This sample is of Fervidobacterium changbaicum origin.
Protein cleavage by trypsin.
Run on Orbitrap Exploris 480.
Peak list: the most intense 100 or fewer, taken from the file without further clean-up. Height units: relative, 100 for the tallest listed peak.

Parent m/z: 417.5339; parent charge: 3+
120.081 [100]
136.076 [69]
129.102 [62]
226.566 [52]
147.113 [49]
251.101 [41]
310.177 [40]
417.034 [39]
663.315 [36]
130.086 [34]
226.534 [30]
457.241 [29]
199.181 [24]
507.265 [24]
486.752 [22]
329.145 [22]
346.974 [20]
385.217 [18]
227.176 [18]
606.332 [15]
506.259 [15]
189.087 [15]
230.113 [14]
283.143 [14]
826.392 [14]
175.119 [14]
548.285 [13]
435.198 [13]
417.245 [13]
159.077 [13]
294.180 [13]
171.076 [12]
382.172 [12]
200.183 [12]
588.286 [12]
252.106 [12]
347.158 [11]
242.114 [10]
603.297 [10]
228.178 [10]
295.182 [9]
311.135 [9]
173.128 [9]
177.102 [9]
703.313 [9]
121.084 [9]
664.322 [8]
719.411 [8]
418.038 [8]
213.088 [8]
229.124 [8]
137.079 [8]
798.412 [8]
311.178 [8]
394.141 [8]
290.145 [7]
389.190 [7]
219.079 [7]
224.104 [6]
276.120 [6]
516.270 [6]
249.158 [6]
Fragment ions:
y1+ +K 147.113
y2+ +Y 310.177
y3+ +F 457.241
y3++ 229.124
y4+ +M 588.286
y5+ +D 703.313
y7++ +RI 486.752
b3+ +DYR 435.198
b4+ +I 548.285
b5+ +D 663.315
y1-H2O+ 129.102
y1-NH3+ 130.086
a2+ 251.101
int(RID) 385.217
int(DMF) 394.141
imm. F 120.081
imm. Y 136.076
imm. F isotope 121.084
imm. Y isotope 137.079
a2+ isotope 252.106
y2+ isotope 311.178
b5+ isotope 664.322
Proposed peptide: DYRIDMFYK, probability 0.99
Mods: none | Calculated mass: 1249.5801 Da | Intensity explained: 52% | Cleavages seen: 7 of 8 | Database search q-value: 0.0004 | Protein's organism: Fervidobacterium changbaicum | Stretches of unproven order: D1-Y2